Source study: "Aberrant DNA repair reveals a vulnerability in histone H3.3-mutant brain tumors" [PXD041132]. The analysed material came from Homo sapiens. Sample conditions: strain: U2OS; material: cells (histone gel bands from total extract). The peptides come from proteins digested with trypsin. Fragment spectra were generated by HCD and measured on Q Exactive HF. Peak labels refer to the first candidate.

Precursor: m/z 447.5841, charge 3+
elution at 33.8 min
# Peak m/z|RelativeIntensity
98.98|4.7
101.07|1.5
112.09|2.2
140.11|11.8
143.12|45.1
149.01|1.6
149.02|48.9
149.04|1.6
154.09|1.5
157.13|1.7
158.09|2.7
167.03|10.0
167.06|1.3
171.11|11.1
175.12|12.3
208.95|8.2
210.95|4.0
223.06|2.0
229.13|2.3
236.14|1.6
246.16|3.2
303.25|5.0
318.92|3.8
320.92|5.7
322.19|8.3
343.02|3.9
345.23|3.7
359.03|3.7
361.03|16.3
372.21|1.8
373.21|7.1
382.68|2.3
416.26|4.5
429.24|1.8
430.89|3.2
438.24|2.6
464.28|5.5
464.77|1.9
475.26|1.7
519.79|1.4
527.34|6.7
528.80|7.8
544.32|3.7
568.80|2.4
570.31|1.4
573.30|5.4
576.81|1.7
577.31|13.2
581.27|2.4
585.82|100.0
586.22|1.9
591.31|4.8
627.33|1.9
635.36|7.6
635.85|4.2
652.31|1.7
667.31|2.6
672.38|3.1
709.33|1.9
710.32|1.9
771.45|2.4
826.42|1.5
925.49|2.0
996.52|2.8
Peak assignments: y10 2+ = 585.82 | a2 = 143.12 | y10-NH3 2+ = 577.31 | y1 = 175.12 | b2 = 171.11 | y9 2+ = 528.80 | y11 2+ = 635.36 | y8 2+ = 464.28 | y4 = 416.26 | y5 = 544.32 | y3 = 345.23 | y2 = 246.16 | y6 = 672.38 | b9 = 996.52 | y1-NH3 = 158.09 | y7 = 771.45 | y2-NH3 = 229.13 | imm. R-NH3 = 112.09 | b8 = 925.49 | y10-H2O 2+ = 576.81 | imm. Q = 101.07 | y9-H2O 2+ = 519.79
Sequence: AVNERVQQAVAR
Conf.: 99%
Mods: none; Molecular formula: C55H97N21O18; Calculated monoisotopic mass: 1339.7320 Da; Error: -1.2 ppm; Intensity explained: 53%; Cleavages seen: 11 of 11; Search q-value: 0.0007; Protein's organism: Homo sapiens; Observed mass: 1339.730 Da